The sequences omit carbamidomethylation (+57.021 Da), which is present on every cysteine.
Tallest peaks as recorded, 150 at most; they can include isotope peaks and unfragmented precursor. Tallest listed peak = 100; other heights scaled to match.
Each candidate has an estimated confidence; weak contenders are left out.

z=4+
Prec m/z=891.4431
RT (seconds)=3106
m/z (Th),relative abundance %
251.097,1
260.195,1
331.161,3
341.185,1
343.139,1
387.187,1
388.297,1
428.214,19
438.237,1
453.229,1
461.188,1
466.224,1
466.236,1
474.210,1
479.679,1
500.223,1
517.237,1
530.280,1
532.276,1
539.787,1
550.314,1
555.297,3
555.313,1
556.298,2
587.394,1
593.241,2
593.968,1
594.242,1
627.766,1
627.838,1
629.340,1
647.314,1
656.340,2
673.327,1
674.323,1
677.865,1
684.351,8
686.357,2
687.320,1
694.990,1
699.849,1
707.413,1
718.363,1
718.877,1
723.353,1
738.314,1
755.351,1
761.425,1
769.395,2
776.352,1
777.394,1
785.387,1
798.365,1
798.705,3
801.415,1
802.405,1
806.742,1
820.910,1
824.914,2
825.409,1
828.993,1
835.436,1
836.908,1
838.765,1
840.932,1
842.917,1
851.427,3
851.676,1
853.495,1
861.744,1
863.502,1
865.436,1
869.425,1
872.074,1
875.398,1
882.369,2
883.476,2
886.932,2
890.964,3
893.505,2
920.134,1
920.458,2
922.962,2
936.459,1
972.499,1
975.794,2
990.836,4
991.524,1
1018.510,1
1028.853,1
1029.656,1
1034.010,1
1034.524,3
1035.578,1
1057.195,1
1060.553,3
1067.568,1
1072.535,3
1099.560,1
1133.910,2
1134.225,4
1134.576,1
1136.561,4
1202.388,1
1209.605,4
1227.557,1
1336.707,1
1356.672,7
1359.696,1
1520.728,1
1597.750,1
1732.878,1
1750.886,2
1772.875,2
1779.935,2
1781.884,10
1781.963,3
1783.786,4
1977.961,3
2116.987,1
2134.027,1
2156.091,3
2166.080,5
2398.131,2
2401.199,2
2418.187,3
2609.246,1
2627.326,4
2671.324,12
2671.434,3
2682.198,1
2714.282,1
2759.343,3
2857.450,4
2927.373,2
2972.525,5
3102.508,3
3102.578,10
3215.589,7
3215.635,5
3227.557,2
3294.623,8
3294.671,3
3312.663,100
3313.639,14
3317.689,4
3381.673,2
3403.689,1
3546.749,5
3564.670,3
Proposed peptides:
  YSPNMIVMNLKDVDVNGHAENWDGYLQAIKK (0.90)
Elemental formula: C158H244N42O48S2 | Explained intensity: 44% | Organism: Chryseobacterium nematophagum | Order not fixed by the main ion series: N9-K11, D12-N16, G17-W22, D23-L26, Q27-A28, I29-K31
Explained peaks:
y3 388.297
y5 587.394
y9 1035.578
y15++ 865.436
y20++ 1136.561
y23 2627.326
y24+++ 920.134
y25 2857.450
y26+++ 990.836
y27+++ 1034.524
y28 3215.589
y28+++ 1072.535
y29 3312.663
y30+++ 1133.910
b5 593.241
y29-H2O 3294.623
y30-H2O 3381.673
b15-H2O++ 851.427
b24-H2O 2682.198
precursor-H2O++++ 886.932
precursor++ 1781.884
int VDVN 428.214
int PNMIV 555.297
int PNMIV 13C 556.298
b5 13C 594.242

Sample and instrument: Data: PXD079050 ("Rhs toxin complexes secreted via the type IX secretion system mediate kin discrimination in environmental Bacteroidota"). Derived from Chryseobacterium nematophagum. Conditions of this sample: material: culture supernatant (secreted proteins); time: overnight culture; extract: TCA precipitation. The sample was digested using trypsin. Note that the instrument was timsTOF HT.